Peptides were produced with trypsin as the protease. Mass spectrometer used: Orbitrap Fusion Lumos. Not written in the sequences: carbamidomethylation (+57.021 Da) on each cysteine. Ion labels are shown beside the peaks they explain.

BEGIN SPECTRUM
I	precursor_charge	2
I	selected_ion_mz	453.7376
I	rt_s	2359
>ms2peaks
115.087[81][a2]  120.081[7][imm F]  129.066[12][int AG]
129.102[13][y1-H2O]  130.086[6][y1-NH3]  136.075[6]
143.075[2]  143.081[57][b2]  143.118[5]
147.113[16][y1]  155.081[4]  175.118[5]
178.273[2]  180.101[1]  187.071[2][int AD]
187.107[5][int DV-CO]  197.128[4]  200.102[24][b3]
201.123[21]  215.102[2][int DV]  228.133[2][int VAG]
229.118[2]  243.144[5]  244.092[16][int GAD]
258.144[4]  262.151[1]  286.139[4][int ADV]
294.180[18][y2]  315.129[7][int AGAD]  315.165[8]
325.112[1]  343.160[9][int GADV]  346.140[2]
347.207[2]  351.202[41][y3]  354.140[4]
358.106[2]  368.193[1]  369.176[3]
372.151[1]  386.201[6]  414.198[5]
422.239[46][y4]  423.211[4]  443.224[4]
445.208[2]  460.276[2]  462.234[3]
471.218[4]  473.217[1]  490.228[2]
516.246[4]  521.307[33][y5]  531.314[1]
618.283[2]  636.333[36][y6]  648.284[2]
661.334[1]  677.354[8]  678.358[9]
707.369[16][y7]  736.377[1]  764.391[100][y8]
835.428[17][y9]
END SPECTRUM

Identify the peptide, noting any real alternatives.
AAGADVAGFK
Est. probability: 0.99